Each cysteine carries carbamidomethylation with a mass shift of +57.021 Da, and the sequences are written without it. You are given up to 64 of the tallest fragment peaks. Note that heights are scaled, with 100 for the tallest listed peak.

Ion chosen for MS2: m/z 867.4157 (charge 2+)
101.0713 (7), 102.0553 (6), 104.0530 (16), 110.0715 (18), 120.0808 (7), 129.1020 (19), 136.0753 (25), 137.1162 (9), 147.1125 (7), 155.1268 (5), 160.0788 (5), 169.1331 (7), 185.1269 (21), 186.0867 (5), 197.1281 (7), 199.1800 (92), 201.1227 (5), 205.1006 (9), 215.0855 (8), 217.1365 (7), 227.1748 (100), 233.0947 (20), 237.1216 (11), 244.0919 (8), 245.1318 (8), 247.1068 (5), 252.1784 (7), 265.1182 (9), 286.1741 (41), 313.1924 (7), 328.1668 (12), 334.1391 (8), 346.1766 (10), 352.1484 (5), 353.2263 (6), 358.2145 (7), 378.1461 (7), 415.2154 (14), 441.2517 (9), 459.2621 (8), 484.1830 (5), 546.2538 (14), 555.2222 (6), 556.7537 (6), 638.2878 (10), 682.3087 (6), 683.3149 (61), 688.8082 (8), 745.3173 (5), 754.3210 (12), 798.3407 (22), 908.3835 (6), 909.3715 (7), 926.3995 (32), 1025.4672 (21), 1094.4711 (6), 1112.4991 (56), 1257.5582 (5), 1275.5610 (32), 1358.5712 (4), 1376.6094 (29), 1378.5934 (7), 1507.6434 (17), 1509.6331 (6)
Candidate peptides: {"ILMTYSVQDHMETR[Label:13C(6)15N(4)]": "99%"}
Modifications: a heavy SILAC label on R14
Monoisotopic mass: 1732.8152 Da
Precursor mass error: +1.0 ppm
Bonds covered: 12 of 13
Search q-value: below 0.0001
Protein's organism: Homo sapiens
Precursor neutral mass: 1732.817 Da
Order not fixed by the main ion series: none
Assigned peaks:
101.0713 7 imm Q
102.0553 6 imm E
104.0530 16 imm M
110.0715 18 imm H
120.0808 7 ?
129.1020 19 ?
136.0753 25 imm Y
137.1162 9 ?
147.1125 7 ?
155.1268 5 ?
160.0788 5 ?
169.1331 7 ?
185.1269 21 y1
186.0867 5 ?
197.1281 7 ?
199.1800 92 a2
201.1227 5 ?
205.1006 9 int. MT-CO
215.0855 8 int. MT-H2O
217.1365 7 int. LM-CO
227.1748 100 b2
233.0947 20 int. MT
237.1216 11 int. TY-CO
244.0919 8 int. QD
245.1318 8 int. LM
247.1068 5 int. TY-H2O
252.1784 7 ?
265.1182 9 int. TY
286.1741 41 y2
313.1924 7 ?
328.1668 12 int. LMT-H2O
334.1391 8 int. TYS-H2O
346.1766 10 int. LMT
352.1484 5 int. TYS
353.2263 6 ?
358.2145 7 b3
378.1461 7 ?
415.2154 14 y3
441.2517 9 b4-H2O
459.2621 8 b4
484.1830 5 ?
546.2538 14 y4
555.2222 6 ?
556.7537 6 y9^2
638.2878 10 y10^2
682.3087 6 ?
683.3149 61 y5
688.8082 8 y11^2
745.3173 5 y12-H2O^2
754.3210 12 y12^2
798.3407 22 y6
908.3835 6 y7-H2O
909.3715 7 y7-NH3
926.3995 32 y7
1025.4672 21 y8
1094.4711 6 ?
1112.4991 56 y9
1257.5582 5 y10-H2O
1275.5610 32 y10
1358.5712 4 ?
1376.6094 29 y11
1378.5934 7 ?
1507.6434 17 y12
1509.6331 6 ?

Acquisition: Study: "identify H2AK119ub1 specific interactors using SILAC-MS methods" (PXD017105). The sample comes from Homo sapiens. Experimental condition: strain: HEK293T; material: nuclear extract pull-down; extract: mononucleosome pull-down, in-gel digest; bait: H2AK119ub1 mononucleosome and unmodified H2A mononucleosome mixed. Protease: trypsin. Fragment spectra were generated by HCD and measured on Q Exactive.